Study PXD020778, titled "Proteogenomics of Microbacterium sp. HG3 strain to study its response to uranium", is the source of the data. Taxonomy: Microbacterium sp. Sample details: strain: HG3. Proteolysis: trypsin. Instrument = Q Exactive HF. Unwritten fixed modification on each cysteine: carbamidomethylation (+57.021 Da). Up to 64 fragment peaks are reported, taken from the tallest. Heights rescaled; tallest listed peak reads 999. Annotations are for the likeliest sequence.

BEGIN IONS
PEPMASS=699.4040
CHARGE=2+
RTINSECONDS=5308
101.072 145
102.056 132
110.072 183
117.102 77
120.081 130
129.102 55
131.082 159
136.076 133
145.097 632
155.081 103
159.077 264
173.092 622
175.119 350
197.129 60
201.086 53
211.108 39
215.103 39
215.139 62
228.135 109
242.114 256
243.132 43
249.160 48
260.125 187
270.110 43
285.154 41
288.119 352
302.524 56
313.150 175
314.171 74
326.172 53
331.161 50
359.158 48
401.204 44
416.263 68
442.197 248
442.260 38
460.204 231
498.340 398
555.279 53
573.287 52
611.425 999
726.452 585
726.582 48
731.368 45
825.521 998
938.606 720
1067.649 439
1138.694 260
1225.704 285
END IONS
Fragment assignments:
y1: 175.119
y4: 498.340
y5: 611.425
y6: 726.452
y7: 825.521
y8: 938.606
y9: 1067.649
y10: 1138.694
b2: 173.092
b3: 260.125
b4: 331.161
b5: 460.204
b6: 573.287
b2-H2O: 155.081
b3-H2O: 242.114
b4-H2O: 313.150
b5-H2O: 442.197
b6-H2O: 555.279
a2: 145.097
int(AS-CO): 131.082
int(AS): 159.077
int(AE): 201.086
int(VD): 215.103
int(EI-CO): 215.139
int(EI): 243.132
int(SAE-H2O): 270.110
int(SAE): 288.119
int(AEI): 314.171
int(DLP): 326.172
int(ASAE): 359.158
int(SAEI): 401.204
immonium E: 102.056
Potential peptides:
1. TASAEIVDLPLLR [99%]
Modifications: none
Elemental formula: C62H108N16O20
Calculated mass: 1396.7926 Da
Precursor error: +0.6 ppm
Bonds covered: 9 of 12
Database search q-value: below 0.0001
Order not fixed by the main ion series: T1-A2, P10-L12